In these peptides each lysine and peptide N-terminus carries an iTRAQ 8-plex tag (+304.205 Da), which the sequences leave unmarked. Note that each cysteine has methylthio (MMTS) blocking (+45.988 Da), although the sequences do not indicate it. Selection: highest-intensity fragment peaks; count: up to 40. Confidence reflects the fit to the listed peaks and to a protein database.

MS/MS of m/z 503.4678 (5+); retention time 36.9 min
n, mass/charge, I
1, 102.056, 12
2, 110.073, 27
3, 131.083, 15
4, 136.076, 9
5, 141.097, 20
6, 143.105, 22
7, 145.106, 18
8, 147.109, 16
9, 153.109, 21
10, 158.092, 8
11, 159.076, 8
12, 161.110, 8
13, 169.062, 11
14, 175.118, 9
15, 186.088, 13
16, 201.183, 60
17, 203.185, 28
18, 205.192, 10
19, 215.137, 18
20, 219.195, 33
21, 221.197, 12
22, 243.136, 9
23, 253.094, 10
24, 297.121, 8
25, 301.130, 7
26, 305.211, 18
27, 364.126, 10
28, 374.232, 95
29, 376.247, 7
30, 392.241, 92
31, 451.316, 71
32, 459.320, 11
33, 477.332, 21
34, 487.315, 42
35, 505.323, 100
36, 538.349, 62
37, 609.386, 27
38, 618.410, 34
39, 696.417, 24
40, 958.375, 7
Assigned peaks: {"451.316": "y(1)", "538.349": "y(2)", "609.386": "y(3)", "696.417": "y(4)", "392.241": "b(1)", "505.323": "b(2)", "618.410": "b(3)", "487.315": "b(2)-H2O", "477.332": "a(2)", "158.092": "int. GQ-CO", "159.076": "int. SA", "186.088": "int. GQ", "253.094": "int. DH", "301.130": "int. HY", "102.056": "imm. E", "110.073": "imm. H", "136.076": "imm. Y", "305.211": "intact tag"}
Peptide call: SLLEGQEDHYNNLSASK (90%)
Modifications: only the fixed ones | Molecular formula: C94[13C]14H173N29[15N]2O37 | Error: +0.3 ppm | Matched intensity: 57% | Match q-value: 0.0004 | Organism: Homo sapiens | Observed mass: 2512.303 Da | Order not shown by the fragments: E4-L13

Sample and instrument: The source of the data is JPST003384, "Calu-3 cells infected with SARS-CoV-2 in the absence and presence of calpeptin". The origin of the sample is Homo sapiens. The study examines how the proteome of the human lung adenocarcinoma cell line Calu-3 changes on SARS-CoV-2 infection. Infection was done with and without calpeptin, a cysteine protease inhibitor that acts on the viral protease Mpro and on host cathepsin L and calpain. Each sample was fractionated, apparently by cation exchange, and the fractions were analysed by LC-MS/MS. Sample conditions: strain: Calu-3; material: cells. Proteins were proteolysed with trypsin. Instrument | TripleTOF 5600.